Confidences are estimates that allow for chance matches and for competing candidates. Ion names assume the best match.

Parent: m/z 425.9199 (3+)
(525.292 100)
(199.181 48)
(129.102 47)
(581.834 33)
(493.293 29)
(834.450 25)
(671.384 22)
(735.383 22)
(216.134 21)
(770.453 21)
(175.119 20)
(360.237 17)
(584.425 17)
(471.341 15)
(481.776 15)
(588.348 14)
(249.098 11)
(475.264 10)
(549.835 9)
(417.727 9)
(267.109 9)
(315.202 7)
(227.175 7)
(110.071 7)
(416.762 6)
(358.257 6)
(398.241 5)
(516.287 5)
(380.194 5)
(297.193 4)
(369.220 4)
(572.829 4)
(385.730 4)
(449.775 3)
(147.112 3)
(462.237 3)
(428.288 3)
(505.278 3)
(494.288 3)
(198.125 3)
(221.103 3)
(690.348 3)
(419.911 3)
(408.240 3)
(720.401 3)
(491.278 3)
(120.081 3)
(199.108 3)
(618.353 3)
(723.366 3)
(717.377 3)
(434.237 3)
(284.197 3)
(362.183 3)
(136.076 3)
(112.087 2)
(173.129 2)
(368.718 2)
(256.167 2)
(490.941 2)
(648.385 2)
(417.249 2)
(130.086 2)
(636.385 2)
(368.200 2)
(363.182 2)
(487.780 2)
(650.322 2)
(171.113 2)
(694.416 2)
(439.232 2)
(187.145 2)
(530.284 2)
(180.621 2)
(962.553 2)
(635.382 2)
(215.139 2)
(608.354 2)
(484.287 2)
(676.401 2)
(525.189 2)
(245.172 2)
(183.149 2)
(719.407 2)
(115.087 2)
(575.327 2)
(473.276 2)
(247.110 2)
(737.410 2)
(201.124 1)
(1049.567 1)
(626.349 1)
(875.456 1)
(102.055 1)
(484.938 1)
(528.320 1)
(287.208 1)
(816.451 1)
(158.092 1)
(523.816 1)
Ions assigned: 525.292 -> y9++, 199.181 -> a2+, 581.834 -> y10++, 493.293 -> y9-CH4SO++, 834.450 -> y7+, 671.384 -> b6-NH3+, 735.383 -> y6+, 216.134 -> int SK, 770.453 -> y7-CH4SO+, 175.119 -> y1+, 360.237 -> y3+, 481.776 -> y8++, 588.348 -> y5+, 475.264 -> y4+, 549.835 -> y10-CH4SO++, 417.727 -> y7++, 315.202 -> int SKV, 227.175 -> b2+, 516.287 -> y9-H2O++, 297.193 -> int SKV-H2O, 572.829 -> y10-H2O++, 385.730 -> y7-CH4SO++, 449.775 -> y8-CH4SO++, 462.237 -> int SKVM(+15.99), 428.288 -> int ISKV, 198.125 -> int SK-H2O, 717.377 -> y6-H2O+, 112.087 -> imm(R-NH3), 173.129 -> int IS-CO, 180.621 -> y3++, 962.553 -> y8+, 247.110 -> int VM(+15.99), 201.124 -> int IS, 158.092 -> y1-NH3+
Suggested sequence: LISKVM(+15.99)LDGKR (0.99)
Mods: oxidation on M6
Theoretical neutral mass: 1274.7380 Da
Error: -0.1 ppm
Explained intensity: 66%
Backbone bonds with an ion: 9 of 10
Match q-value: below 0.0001
Observed mass: 1274.738 Da

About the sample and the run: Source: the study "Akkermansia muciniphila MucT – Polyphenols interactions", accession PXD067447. Species sampled: Akkermansia muciniphila ATCC BAA-835. Recorded for this sample: strain: MucT (ATCC BAA-835); material: cells; medium: basal medium; treatment: vehicle control; time: 21 h. Peptides were generated by digestion with trypsin. Instrument: Orbitrap Exploris 480, HCD.